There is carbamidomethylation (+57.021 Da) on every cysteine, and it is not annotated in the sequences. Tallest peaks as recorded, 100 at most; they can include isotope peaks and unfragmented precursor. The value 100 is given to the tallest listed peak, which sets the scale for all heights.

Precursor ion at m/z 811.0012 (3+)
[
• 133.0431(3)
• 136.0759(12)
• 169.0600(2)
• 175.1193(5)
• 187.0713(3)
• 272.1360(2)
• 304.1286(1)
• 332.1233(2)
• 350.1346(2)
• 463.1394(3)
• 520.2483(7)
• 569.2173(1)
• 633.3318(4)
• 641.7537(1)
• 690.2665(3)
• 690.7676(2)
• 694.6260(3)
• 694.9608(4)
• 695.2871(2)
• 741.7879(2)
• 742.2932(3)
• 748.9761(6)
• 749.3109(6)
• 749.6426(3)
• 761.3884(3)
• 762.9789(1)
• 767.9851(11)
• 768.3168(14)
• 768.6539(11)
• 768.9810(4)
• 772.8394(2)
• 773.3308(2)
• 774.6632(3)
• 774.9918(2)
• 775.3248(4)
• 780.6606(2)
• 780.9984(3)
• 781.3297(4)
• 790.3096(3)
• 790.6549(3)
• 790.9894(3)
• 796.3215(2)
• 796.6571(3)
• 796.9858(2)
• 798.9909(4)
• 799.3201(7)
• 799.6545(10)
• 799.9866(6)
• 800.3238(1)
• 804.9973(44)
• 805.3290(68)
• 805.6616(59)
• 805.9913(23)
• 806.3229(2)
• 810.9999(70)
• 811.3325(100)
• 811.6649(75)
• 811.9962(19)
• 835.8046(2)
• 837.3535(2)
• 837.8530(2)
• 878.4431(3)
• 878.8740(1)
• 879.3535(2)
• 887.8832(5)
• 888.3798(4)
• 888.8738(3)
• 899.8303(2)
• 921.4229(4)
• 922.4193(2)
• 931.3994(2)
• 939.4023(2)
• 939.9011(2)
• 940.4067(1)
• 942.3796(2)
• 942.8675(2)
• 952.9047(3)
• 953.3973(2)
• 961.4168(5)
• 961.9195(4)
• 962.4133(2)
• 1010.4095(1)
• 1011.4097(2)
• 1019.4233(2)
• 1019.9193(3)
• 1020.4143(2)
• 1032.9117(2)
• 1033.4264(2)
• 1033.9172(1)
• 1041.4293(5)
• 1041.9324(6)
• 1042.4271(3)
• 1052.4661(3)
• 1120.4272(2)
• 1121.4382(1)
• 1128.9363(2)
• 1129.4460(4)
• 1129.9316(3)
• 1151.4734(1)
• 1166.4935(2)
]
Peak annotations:
y_1 +R	175.1193
y_5	520.2483
y_6 +I	633.3318
y_7 +Q	761.3884
y_8 +C	921.4229
y_9 +M	1052.4661
y_10 +N	1166.4935
y_14++	837.3535
y_15++ +T	887.8832
y_16++ +F	961.4168
y_17++ +C	1041.4293
y_17+++	694.6260
y_18+++ +Y	748.9761
y_19++ +G	1151.4734
y_19+++	767.9851
b_2 +EG	187.0713
b_3 +Y	350.1346
y_2-NH3	272.1360
y_15-H2O++	878.8740
y_16-NH3++	952.9047
y_17-NH3++	1032.9117
b_2-H2O	169.0600
b_3-H2O	332.1233
precursor-H2O+++	804.9973
precursor+++	810.9999
imm(C(cam))	133.0431
imm(Y)	136.0759
y_17+++ iso1	694.9608
y_18+++ iso1	749.3109
y_18+++ iso2	749.6426
y_19+++ iso1	768.3168
y_19+++ iso2	768.6539
precursor-H2O+++ iso1	805.3290
precursor-H2O+++ iso2	805.6616
precursor-H2O+++ iso3	805.9913
precursor+++ iso1	811.3325
precursor+++ iso2	811.6649
precursor+++ iso3	811.9962
y_14++ iso1	837.8530
y_15++ iso1	888.3798
y_15++ iso2	888.8738
y_8 iso1	922.4193
y_16++ iso1	961.9195
y_16++ iso2	962.4133
y_17++ iso1	1041.9324
y_17++ iso2	1042.4271
Peptide: EGYCFTEVLQNMCQIGSSNR + a potassium ion in place of a proton (+37.956 Da) (site open) (confidence 90%)
Species: Homo sapiens

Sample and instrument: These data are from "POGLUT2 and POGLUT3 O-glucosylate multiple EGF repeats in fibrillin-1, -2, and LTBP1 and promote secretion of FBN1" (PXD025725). This sample is of Homo sapiens origin. The sample: strain: HEK293T; material: recombinant protein purified from conditioned medium; genotype: wild type; protein: FBN1 C-terminal fragment. The digestion used trypsin. Mass spectrometer Q Exactive, fragmentation HCD.